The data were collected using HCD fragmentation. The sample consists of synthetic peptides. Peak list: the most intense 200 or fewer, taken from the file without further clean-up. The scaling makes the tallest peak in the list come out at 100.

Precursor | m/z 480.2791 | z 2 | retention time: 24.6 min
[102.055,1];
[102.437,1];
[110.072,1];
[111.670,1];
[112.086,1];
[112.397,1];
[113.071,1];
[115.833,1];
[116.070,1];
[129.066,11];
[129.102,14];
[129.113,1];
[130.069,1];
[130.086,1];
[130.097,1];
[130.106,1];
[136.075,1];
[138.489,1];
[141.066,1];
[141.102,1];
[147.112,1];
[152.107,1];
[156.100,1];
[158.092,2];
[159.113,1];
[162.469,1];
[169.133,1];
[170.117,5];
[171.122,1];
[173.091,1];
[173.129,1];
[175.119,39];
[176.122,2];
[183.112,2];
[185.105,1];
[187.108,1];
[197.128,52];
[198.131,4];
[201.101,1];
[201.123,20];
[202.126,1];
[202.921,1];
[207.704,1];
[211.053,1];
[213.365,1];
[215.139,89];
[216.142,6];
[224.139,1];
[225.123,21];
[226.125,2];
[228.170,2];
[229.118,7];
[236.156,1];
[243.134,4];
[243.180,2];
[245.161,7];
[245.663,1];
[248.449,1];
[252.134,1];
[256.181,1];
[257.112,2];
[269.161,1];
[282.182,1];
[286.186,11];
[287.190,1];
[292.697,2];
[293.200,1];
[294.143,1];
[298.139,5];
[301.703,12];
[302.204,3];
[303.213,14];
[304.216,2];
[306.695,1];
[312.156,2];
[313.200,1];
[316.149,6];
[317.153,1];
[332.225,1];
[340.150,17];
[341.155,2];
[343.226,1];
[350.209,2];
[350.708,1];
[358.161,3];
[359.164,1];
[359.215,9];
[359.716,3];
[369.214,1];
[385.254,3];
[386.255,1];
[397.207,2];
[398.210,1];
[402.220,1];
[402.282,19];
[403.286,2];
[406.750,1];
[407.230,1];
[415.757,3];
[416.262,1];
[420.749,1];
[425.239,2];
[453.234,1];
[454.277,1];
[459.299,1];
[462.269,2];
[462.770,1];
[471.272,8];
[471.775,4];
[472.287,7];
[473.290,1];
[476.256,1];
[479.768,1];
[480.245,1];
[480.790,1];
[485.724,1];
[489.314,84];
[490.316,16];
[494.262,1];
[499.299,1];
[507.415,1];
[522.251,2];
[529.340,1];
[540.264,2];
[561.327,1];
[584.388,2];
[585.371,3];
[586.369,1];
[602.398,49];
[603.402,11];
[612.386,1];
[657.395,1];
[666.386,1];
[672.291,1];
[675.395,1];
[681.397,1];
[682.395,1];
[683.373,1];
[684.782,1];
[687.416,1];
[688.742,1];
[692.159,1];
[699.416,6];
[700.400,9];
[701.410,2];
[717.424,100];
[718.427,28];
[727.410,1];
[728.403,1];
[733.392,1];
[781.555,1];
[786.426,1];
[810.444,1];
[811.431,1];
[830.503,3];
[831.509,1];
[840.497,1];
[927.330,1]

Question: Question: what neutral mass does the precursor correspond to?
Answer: The neutral mass is 958.544 Da, from (m/z − 1.00728) × 2.

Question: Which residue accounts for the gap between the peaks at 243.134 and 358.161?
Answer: The separation is 115.027, consistent with aspartate (D) at residue mass 115.027.

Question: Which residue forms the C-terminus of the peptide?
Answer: Arginine, R.

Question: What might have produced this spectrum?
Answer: EIDLSVKR
Conf.: 99%

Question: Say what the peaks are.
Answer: 175.119 y1; 303.213 y2; 402.282 y3; 489.314 y4; 245.161 y4^2+; 602.398 y5; 301.703 y5^2+; 717.424 y6; 359.215 y6^2+; 830.503 y7; 415.757 y7^2+; 243.134 b2; 358.161 b3; 158.092 y1-NH3; 286.186 y2-NH3; 385.254 y3-NH3; 472.287 y4-NH3; 236.156 y4-H2O^2+; 584.388 y5-H2O; 585.371 y5-NH3; 292.697 y5-H2O^2+; 699.416 y6-H2O; 700.400 y6-NH3; 350.209 y6-H2O^2+; 406.750 y7-H2O^2+; 225.123 b2-H2O; 340.150 b3-H2O; 453.234 b4-H2O; 540.264 b5-H2O; 102.055 a1; 215.139 a2; 471.272 prec-H2O^2+; 159.113 int(SV-CO); 173.129 int(LS-CO); 183.112 int(LS-H2O); 187.108 int(SV); 201.123 int(LS); 228.170 int(VK); 229.118 int(ID); 298.139 int(DLS-H2O); 316.149 int(DLS); 112.086 immonium R-NH3; 129.113 immonium R; 176.122 y1 iso1; 202.126 int(LS) iso1; 216.142 a2 iso1; 226.125 b2-H2O iso1; 245.663 y4^2+ iso1; 287.190 y2-NH3 iso1; 293.200 y5-H2O^2+ iso1; 302.204 y5^2+ iso1; 304.216 y2 iso1; 317.153 int(DLS) iso1; 341.155 b3-H2O iso1; 350.708 y6-H2O^2+ iso1; 359.164 b3 iso1; 359.716 y6^2+ iso1; 386.255 y3-NH3 iso1; 403.286 y3 iso1; 416.262 y7^2+ iso1; 471.775 prec-H2O^2+ iso1; 473.290 y4-NH3 iso1; 490.316 y4 iso1; 586.369 y5-NH3 iso1; 603.402 y5 iso1; 701.410 y6-NH3 iso1; 718.427 y6 iso1; 831.509 y7 iso1

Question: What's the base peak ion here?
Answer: The signal at m/z 717.424 corresponds to y6, namely the last 6 residues (DLSVKR), charge 1+.

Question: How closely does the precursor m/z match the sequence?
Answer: The calculated m/z comes out at 480.2796, for an error of -1.1 ppm.